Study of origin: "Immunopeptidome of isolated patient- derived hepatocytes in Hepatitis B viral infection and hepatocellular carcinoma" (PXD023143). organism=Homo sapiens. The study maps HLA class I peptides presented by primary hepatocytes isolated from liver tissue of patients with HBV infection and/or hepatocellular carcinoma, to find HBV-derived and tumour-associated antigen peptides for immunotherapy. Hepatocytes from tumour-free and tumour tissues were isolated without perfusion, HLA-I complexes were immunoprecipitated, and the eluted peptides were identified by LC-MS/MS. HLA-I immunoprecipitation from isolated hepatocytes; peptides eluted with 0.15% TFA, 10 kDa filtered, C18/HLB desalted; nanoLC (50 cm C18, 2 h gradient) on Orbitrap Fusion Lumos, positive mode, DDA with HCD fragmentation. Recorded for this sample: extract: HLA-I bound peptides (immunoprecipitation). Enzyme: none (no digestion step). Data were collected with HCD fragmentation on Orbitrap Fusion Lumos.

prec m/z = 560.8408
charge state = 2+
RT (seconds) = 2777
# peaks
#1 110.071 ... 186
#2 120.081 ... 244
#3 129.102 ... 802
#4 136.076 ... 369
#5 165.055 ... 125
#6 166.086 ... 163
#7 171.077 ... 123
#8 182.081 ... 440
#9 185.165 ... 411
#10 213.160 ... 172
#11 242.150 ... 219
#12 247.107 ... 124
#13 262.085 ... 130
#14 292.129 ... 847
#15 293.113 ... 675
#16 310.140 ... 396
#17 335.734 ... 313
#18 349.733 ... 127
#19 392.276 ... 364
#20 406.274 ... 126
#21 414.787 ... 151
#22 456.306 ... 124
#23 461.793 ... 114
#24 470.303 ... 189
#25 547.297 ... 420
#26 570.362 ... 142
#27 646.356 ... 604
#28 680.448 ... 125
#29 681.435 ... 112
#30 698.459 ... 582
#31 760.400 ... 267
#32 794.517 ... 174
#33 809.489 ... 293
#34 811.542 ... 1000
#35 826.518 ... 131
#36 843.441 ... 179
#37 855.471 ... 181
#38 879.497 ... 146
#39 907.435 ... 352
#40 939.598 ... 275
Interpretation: KLKNTLIQY, very strong
Calculated monoisotopic mass: 1119.6652 Da
Error: +1.7 ppm
Bond coverage: 4 of 8
Protein's organism: Homo sapiens
Precursor neutral mass: 1119.667 Da
What each peak is: y1+ (182.081), y2+ (310.140), y7+ (879.497), b6+ (698.459), b6++ (349.733), b7+ (811.542), b7++ (406.274), b8+ (939.598), b8++ (470.303), y2-H2O+ (292.129), y2-NH3+ (293.113), b6-H2O+ (680.448), b6-NH3+ (681.435), b7-NH3+ (794.517), b8-NH3++ (461.793), int. IQ (242.150), imm Y (136.076)